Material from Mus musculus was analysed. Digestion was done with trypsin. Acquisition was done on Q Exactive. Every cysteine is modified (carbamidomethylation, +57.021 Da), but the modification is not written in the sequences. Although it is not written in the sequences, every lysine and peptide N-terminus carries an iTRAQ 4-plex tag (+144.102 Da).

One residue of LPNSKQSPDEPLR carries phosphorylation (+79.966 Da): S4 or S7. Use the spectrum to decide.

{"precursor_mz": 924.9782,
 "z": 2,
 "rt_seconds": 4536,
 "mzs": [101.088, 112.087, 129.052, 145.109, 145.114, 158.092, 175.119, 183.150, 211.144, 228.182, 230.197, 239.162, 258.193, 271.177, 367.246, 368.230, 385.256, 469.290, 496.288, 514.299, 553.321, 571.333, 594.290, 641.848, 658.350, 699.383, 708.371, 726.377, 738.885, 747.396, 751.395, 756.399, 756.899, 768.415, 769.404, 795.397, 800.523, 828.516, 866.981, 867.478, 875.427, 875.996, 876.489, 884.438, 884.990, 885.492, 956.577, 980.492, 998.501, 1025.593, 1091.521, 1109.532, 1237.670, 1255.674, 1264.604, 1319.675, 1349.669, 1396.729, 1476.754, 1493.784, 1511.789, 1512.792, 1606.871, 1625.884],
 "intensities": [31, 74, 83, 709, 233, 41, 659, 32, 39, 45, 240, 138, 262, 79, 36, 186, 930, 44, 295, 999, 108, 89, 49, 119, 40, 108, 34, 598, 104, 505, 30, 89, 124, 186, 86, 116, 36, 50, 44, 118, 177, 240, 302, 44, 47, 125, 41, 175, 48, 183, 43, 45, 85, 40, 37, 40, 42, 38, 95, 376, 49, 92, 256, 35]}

Assigned site S7: LPNSKQS[+79.9663]PDEPLR. Agreement with b(5) at 828.516 and b(6) at 956.577 is found for S7 but not for S4.

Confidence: secure, 99%
Assignments: 112.09 = R-NH3 immonium, 145.11 = whole tag, 158.09 = y(1)-NH3, 175.12 = y(1), 183.15 = internal PL-CO, 211.14 = internal PL, 230.20 = a(1), 258.19 = b(1), 271.18 = y(2)-NH3, 367.25 = y(3)-H2O, 368.23 = y(3)-NH3, 385.26 = y(3), 469.29 = b(3), 496.29 = y(4)-H2O, 514.30 = y(4), 571.33 = internal PNSK, 641.85 = y(10)-H3PO4 2+, 708.37 = y(6)-H2O, 726.38 = y(6), 747.40 = y(12)-H3PO4 2+, 795.40 = y(7)-H3PO4, 800.52 = a(5), 828.52 = b(5), 876.00 = precursor-H3PO4 2+, 956.58 = b(6), 1025.59 = b(7)-H3PO4, 1237.67 = b(9)-H3PO4, 1396.73 = y(11)-H3PO4, 1493.78 = y(12)-H3PO4